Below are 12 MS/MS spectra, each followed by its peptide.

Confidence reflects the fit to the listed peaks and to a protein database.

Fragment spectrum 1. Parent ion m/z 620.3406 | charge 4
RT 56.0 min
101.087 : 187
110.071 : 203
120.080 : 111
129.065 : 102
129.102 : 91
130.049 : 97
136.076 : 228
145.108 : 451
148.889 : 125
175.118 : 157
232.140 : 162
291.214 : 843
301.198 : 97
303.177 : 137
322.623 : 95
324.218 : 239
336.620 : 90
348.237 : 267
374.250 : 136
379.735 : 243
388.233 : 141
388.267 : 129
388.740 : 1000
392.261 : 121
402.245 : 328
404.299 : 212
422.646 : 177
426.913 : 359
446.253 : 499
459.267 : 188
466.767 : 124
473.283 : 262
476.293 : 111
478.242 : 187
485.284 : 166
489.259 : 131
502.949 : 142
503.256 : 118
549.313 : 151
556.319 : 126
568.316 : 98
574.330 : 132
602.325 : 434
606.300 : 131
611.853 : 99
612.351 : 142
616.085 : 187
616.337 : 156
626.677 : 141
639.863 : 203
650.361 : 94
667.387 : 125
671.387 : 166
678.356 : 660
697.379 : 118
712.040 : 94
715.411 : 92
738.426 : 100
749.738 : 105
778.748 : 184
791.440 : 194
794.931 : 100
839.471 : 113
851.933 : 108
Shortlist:
* (+144.10)-SIQEIQELDK(+144.10)DDESLRK(+144.10) (99%)
Error: -0.2 ppm
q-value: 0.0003
Observed mass: 2477.333 Da
Assignments: 388.740 y5^2, 291.214 y1, 446.253 y6^2, 145.108 tag ion, 602.325 b4, 426.913 y8^3, 473.283 b3, 379.735 y5-H2O^2, 324.218 y4^2, 639.863 y8^2, 616.085 parent-NH3^4, 232.140 b1, 616.337 int LDK(+144.10)D, 502.949 y10^3, 388.233 int DK(+144.10), 574.330 a4, 697.379 y9^2, 503.256 int DK(+144.10)D, 851.933 b12^2, 749.738 y16^3, 712.040 y15^3, 715.411 b5

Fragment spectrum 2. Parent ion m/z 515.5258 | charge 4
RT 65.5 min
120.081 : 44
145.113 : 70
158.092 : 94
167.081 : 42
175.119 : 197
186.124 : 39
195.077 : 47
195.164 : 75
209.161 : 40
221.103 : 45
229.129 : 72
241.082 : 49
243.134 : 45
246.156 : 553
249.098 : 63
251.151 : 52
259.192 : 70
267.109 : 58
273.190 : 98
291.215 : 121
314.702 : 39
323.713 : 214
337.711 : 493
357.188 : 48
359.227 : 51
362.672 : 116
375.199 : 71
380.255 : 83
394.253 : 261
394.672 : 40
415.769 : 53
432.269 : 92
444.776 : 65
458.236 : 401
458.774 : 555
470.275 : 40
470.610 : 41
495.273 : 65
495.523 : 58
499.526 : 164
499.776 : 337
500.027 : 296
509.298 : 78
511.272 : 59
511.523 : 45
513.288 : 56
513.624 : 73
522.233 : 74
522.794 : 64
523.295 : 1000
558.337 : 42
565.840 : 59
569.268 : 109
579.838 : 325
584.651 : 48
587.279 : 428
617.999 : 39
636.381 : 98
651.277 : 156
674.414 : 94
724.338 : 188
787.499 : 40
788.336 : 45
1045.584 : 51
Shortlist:
* (+144.10)-K(+144.10)QELEEILHEM(+15.99)EAR (99%)
Error: +4.0 ppm
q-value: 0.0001
Observed mass: 2058.074 Da
Assignments: 523.295 b6^2, 458.774 b5^2, 246.156 y2, 337.711 b3^2, 587.279 y5-CH4SO, 458.236 y4-CH4SO, 499.776 parent-CH4SO^4+i, 579.838 b7^2, 500.027 parent-CH4SO^4+2i, 394.253 b4^2, 175.119 y1, 724.338 y6-CH4SO, 499.526 parent-CH4SO^4, 651.277 y5, 362.672 y6-CH4SO^2, 273.190 b2^2, 636.381 b8^2, 158.092 y1-NH3, 674.414 b3, 522.233 y4, 513.624 b10^3+i, 229.129 y2-NH3, 375.199 y3, 249.098 int HE-H2O, 511.272 parent-NH3^4, 267.109 int HE, 513.288 b10^3, 251.151 int LH, 1045.584 b6, 357.188 y3-H2O, 511.523 parent-NH3^4+i, 788.336 y6, 243.134 int EL, 470.610 b9^3+i, 787.499 b4, 394.672 y6^2, 470.275 b9^3, 209.161 b1^2

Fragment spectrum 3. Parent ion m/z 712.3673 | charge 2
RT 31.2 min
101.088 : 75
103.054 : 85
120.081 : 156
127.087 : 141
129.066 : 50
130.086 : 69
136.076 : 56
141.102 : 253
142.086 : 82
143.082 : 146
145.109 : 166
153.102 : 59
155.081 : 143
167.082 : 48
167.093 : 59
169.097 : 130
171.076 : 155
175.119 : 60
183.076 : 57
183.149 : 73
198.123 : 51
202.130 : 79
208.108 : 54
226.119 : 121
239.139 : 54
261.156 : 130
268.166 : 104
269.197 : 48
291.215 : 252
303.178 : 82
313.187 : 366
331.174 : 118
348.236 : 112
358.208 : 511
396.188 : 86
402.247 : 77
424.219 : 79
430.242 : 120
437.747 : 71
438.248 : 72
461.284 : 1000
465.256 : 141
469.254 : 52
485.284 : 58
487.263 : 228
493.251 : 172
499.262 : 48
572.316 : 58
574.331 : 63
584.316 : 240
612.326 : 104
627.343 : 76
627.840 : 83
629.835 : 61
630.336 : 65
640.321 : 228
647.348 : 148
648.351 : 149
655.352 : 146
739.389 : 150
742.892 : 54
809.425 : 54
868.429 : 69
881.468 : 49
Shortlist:
* (+144.10)-GEVGPPGPAGSAGAR (90%)
Error: -9.6 ppm
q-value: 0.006
Observed mass: 1422.720 Da
Assignments: 584.316 b5, 487.263 b4, 145.109 tag ion, 430.242 b3, 331.174 b2, 303.178 y3, 202.130 b1, 402.247 a3, 175.119 y1

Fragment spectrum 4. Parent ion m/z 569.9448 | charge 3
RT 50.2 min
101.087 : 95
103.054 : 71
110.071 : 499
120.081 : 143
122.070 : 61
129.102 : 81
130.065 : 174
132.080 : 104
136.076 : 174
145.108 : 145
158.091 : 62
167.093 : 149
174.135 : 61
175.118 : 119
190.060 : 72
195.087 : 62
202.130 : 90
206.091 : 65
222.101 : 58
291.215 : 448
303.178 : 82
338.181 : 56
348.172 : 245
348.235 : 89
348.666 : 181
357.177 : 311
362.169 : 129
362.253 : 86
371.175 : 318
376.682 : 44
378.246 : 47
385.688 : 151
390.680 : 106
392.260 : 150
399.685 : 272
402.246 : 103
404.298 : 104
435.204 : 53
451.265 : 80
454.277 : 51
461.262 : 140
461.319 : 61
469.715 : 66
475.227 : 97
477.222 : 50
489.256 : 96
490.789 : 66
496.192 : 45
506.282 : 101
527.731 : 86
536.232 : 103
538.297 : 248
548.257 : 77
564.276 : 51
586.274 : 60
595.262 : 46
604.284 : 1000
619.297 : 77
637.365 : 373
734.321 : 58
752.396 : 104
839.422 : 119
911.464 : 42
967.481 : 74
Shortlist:
* (+144.10)-GTWDHGASDVSLYR (99%)
Error: -0.5 ppm
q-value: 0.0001
Observed mass: 1706.813 Da
Assignments: 604.284 b4, 110.071 Imm-H, 637.365 y5, 371.175 b5^2, 399.685 b6^2, 538.297 y4, 136.076 Imm-Y, 167.093 int HG-CO, 145.108 tag ion, 461.262 a3, 362.169 b5-H2O^2, 175.118 y1, 839.422 y7, 390.680 b6-H2O^2, 752.396 y6, 536.232 b9^2, 489.256 b3, 202.130 b1, 303.178 b2, 451.265 y3, 967.481 y9, 469.715 b8-H2O^2, 158.091 y1-NH3, 195.087 int HG, 174.135 a1, 586.274 b4-H2O, 338.181 y2, 435.204 b7^2, 496.192 int WDHG

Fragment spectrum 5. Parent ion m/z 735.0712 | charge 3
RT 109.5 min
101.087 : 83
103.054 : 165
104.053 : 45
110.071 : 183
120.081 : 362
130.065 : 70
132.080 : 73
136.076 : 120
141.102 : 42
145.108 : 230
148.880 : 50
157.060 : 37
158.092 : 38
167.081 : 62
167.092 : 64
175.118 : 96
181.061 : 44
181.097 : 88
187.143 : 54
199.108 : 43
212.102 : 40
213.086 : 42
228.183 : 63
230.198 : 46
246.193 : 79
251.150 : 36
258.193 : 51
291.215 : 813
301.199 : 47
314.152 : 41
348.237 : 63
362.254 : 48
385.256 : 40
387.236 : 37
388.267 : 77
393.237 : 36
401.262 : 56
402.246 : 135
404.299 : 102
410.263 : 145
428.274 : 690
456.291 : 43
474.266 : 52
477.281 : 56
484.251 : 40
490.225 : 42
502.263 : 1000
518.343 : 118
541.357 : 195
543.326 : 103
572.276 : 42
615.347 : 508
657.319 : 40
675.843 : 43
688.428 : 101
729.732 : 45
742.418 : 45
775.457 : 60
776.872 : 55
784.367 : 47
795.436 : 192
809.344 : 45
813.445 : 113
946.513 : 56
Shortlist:
* (+144.10)-IEDLPTMVTLGNSFLHK(+144.10) (99%)
Error: -2.0 ppm
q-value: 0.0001
Observed mass: 2202.192 Da
Assignments: 502.263 b3, 291.215 y1, 428.274 y2, 615.347 b4, 120.081 Imm-F, 145.108 tag ion, 541.357 y3, 795.436 b6-H2O, 110.071 Imm-H, 410.263 y2-H2O, 813.445 b6, 688.428 y4, 181.097 int PT-H2O, 775.457 y5, 946.513 y7, 474.266 a3, 258.193 b1, 230.198 a1, 104.053 Imm-M, 199.108 int PT, 484.251 b3-H2O, 387.236 b2, 251.150 int LH

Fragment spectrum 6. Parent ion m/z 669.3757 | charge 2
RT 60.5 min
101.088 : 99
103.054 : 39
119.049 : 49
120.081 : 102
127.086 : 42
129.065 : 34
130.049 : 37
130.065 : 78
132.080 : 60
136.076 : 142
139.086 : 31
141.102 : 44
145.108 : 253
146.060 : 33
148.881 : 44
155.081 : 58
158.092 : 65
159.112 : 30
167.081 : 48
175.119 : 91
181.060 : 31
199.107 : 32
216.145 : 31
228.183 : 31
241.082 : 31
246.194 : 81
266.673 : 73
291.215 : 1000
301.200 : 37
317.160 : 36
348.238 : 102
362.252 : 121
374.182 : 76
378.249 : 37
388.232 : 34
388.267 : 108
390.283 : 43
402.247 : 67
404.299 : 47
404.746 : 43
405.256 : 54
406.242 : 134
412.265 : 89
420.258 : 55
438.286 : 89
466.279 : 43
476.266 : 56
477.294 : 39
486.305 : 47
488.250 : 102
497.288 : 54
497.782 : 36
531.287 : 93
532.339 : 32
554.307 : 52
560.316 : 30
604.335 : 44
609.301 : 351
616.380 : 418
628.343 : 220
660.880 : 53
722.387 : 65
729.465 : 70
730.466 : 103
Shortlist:
* (+144.10)-YSVDIPLDK(+144.10) (95%)
Error: -8.5 ppm
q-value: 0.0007
Observed mass: 1336.737 Da
Assignments: 291.215 y1, 616.380 y4, 609.301 b4, 145.108 tag ion, 136.076 Imm-Y, 406.242 y2, 729.465 y5, 722.387 b5, 476.266 b3-H2O, 466.279 a3, 388.232 y2-H2O

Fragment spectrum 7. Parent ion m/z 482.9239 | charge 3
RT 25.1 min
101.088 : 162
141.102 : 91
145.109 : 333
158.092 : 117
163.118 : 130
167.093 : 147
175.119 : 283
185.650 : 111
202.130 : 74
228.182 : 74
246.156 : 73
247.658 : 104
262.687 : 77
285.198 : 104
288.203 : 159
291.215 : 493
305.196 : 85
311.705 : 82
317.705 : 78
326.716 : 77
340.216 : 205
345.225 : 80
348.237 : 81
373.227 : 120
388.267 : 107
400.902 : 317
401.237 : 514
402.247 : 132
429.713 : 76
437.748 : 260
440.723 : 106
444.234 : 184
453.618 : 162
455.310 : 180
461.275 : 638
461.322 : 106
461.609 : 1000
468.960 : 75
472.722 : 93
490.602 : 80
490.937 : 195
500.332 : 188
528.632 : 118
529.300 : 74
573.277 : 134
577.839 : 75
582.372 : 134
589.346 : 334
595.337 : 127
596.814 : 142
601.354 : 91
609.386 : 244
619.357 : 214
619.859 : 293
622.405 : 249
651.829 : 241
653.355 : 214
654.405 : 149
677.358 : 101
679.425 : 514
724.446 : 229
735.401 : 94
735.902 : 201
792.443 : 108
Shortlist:
* (+144.10)-GGGQEERPFVAR (90%)
Error: +0.1 ppm
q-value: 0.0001
Observed mass: 1445.750 Da
Assignments: 589.346 y5, 145.109 tag ion, 175.119 y1, 437.748 y7^2, 444.234 b4, 573.277 b5, 373.227 y6^2, 158.092 y1-NH3, 345.225 y3, 429.713 b7^2, 202.130 b1, 246.156 y2

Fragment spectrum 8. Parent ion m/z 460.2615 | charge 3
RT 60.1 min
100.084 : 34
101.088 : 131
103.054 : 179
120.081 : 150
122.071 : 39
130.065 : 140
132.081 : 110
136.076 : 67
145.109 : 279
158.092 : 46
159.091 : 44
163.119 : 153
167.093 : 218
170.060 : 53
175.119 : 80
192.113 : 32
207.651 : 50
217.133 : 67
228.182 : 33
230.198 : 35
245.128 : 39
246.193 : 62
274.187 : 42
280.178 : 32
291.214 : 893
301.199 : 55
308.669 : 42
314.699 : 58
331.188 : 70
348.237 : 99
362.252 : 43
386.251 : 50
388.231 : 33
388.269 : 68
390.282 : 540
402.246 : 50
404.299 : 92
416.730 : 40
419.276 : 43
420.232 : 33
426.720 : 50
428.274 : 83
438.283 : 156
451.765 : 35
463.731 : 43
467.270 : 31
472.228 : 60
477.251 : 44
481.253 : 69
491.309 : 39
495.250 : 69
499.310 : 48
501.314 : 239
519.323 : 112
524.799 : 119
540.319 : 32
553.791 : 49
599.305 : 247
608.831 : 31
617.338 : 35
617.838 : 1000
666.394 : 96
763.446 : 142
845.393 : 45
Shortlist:
* (+144.10)-WERPFEVK(+144.10) (99%)
Error: -1.6 ppm
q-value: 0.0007
Observed mass: 1377.763 Da
Assignments: 291.214 y1, 390.282 y2, 145.109 tag ion, 599.305 b3-NH3, 501.314 y3-H2O, 120.081 Imm-F, 763.446 y5, 524.799 y7^2, 519.323 y3, 666.394 y4, 331.188 b1, 495.250 b6^2, 159.091 Imm-W, 274.187 y1-NH3, 308.669 b3^2, 451.765 y6-NH3^2

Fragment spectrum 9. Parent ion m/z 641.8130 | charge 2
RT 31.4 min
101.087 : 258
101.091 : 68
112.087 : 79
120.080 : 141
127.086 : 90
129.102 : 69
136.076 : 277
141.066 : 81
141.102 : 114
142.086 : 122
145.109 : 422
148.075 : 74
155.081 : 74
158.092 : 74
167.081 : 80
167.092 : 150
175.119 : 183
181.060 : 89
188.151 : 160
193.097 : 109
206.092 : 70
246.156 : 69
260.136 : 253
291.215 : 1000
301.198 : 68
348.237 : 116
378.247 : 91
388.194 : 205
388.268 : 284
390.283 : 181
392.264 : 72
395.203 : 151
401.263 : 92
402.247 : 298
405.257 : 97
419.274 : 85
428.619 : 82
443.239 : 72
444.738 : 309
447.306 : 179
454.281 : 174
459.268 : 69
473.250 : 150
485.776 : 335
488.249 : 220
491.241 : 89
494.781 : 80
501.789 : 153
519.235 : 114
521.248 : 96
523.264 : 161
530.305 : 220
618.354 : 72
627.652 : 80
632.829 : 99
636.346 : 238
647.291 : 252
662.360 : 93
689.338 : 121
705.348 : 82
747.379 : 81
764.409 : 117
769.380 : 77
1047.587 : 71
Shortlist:
* (+144.10)-DAGMQLQGYR (90%)
Error: -11.1 ppm
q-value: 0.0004
Observed mass: 1281.611 Da
Assignments: 145.109 tag ion, 136.076 Imm-Y, 260.136 b1, 647.291 b5, 636.346 y5, 388.194 b3, 175.119 y1, 523.264 y4, 395.203 y3, 764.409 y6, 519.235 b4, 491.241 a4, 747.379 y6-NH3, 112.087 Imm-R-NH3, 158.092 y1-NH3

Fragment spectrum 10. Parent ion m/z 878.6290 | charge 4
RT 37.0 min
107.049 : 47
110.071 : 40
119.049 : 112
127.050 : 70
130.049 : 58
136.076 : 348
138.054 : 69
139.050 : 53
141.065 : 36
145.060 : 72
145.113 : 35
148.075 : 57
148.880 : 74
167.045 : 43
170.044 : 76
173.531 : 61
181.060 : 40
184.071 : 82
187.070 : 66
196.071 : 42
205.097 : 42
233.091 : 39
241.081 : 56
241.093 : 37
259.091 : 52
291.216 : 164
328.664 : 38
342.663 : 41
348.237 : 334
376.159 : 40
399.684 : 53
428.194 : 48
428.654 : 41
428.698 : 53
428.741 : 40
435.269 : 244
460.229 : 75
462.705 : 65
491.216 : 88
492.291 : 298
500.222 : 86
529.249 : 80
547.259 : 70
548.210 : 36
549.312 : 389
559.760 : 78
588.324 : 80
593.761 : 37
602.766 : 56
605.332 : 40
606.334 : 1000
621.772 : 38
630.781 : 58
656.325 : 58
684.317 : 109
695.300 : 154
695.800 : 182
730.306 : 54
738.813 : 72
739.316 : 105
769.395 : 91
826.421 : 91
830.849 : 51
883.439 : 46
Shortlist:
* (+144.10)-GGSGGSHGGGSGFGGESGGSYGGGEEASGSGGGYGGGSGK(+144.10) (90%)
Error: +2.4 ppm
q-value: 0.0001
Observed mass: 3510.487 Da
Assignments: 606.334 y6, 549.312 y5, 136.076 Imm-Y, 348.237 y2, 492.291 y4, 435.269 y3, 695.800 b16^2+i, 291.216 y1, 695.300 b16^2, 684.317 b7, 739.316 b17^2+i, 769.395 y7, 826.421 y8, 491.216 b12-H2O^2, 500.222 b12^2, 529.249 b6-H2O, 588.324 y6-H2O, 460.229 b5, 145.060 int GS, 738.813 b17^2, 547.259 b6, 127.050 int GS-H2O, 187.070 int GE, 462.705 b11-H2O^2, 630.781 b15^2, 656.325 a7, 241.081 int EE-H2O, 399.684 b9^2, 259.091 int EE, 428.194 b10^2, 883.439 y9, 205.097 int GF, 342.663 b7^2, 110.071 Imm-H, 621.772 b15-H2O^2

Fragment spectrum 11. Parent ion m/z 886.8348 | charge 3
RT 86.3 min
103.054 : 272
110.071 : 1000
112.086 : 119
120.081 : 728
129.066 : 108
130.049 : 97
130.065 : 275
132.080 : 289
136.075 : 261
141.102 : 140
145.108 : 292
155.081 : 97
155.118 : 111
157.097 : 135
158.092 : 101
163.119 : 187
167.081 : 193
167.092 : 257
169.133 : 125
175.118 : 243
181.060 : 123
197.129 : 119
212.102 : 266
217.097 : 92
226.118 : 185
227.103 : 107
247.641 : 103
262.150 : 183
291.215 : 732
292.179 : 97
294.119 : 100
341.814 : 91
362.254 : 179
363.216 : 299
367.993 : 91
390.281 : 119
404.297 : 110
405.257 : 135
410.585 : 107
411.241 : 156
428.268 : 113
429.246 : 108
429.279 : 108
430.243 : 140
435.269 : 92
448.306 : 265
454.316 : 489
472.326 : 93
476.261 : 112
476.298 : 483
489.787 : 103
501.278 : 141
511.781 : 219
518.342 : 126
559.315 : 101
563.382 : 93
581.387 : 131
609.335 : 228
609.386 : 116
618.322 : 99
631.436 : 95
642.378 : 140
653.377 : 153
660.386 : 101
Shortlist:
* (+144.10)-FALPSPQHILGLPVGQHIYLSAR (90%)
Error: -3.8 ppm
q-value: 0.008
Observed mass: 2657.483 Da
Assignments: 110.071 Imm-H, 120.081 Imm-F, 476.298 b3, 363.216 b2, 145.108 tag ion, 448.306 a3, 136.075 Imm-Y, 175.118 y1, 609.335 y5, 511.781 b8^2, 653.377 b11^2, 430.243 y7^2, 642.378 b5-H2O, 112.086 Imm-R-NH3, 428.268 y4-H2O, 476.261 int PQHI, 429.246 y4-NH3, 158.092 y1-NH3, 559.315 b9-H2O^2, 660.386 b5, 292.179 b1

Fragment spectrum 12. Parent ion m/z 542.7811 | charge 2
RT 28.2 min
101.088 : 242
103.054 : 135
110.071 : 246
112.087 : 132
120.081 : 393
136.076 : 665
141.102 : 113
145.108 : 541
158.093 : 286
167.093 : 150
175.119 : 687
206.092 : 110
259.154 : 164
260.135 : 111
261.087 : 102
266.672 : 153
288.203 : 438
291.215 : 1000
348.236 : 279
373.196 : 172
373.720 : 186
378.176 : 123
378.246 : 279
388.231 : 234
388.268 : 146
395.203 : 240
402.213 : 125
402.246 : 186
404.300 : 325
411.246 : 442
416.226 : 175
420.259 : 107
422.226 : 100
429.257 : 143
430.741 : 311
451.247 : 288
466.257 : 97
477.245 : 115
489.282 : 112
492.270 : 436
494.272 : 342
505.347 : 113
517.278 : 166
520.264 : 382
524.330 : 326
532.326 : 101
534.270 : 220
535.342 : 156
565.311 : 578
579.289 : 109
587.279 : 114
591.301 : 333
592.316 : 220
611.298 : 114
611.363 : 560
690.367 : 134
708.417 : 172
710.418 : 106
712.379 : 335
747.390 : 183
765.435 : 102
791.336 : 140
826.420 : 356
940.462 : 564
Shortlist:
* (+144.10)-NNFAVGYR (99%)
Error: -9.8 ppm
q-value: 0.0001
Observed mass: 1083.548 Da
Assignments: 175.119 y1, 136.076 Imm-Y, 565.311 y5, 145.108 tag ion, 492.270 a3, 120.081 Imm-F, 520.264 b3, 826.420 y7, 494.272 y4, 712.379 y6, 591.301 b4, 158.093 y1-NH3, 395.203 y3, 534.270 parent-NH3^2, 747.390 b6, 373.196 b2, 259.154 b1, 690.367 b5, 112.087 Imm-R-NH3, 378.176 y3-NH3, 477.245 y4-NH3

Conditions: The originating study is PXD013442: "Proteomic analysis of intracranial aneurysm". Organism of origin: Homo sapiens. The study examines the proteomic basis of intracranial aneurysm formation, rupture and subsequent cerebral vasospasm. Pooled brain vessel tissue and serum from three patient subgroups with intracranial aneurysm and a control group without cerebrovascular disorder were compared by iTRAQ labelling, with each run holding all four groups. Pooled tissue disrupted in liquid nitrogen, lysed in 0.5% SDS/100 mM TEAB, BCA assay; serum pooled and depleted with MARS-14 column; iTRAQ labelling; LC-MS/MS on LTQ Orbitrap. Sample details: material: brain vessel tissue; groups in itraq mix: control and three intracranial aneurysm subgroups (pooled). The protein sample was treated with trypsin for digestion. For these measurements the instrument was LTQ Orbitrap and fragmentation was done by HCD.